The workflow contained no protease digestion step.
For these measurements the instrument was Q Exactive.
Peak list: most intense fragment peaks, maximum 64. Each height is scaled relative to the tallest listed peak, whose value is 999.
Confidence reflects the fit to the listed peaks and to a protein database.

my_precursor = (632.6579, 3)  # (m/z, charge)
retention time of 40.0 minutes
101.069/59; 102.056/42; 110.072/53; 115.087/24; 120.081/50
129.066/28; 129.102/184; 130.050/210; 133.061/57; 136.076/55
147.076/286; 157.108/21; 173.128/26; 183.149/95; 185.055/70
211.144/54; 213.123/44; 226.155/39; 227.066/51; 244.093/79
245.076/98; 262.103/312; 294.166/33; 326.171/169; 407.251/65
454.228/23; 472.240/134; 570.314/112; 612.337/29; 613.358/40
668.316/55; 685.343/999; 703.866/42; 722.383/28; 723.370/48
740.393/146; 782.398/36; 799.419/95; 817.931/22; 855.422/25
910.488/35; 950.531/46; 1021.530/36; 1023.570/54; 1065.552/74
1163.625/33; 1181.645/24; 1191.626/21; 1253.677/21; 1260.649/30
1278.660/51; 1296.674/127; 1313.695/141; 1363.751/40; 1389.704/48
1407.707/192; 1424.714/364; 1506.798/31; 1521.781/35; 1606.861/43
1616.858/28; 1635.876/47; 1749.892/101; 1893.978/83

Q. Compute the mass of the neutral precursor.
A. That works out to 1894.952 Da: (m/z − 1.00728) × 3.

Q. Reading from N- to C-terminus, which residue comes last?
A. Q, that is, glutamine.

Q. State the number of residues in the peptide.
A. Residues: 16.

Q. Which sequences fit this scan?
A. RHLYDPKLGTDQPLDQ
Certainty: confident
Runners-up: -

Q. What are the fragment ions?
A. b5 at 685.343, b12 at 1424.714, y2 at 262.103, y1 at 147.076, y1-NH3 at 130.050, b12-NH3 at 1407.707, internal PLD at 326.171, y4 at 472.240, b11 at 1296.674, b4 at 570.314, b15 at 1749.892, y2-NH3 at 245.076, internal PL-CO at 183.149, y2-H2O at 244.093, b3 at 407.251, b5-NH3 at 668.316, immonium Y at 136.076, b8 at 1023.570, internal PL at 211.144, immonium H at 110.072, b11-H2O at 1278.660, b12-H2O++ at 703.866, internal PK at 226.155, b6 at 782.398, b13 at 1521.781, b7 at 910.488, b10-H2O at 1163.625, b2 at 294.166, internal PKLGTD at 612.337, y1-H2O at 129.066, b14-H2O at 1616.858, b10 at 1181.645, y4-H2O at 454.228, b14++ at 817.931

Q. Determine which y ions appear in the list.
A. y1, y2 and y4.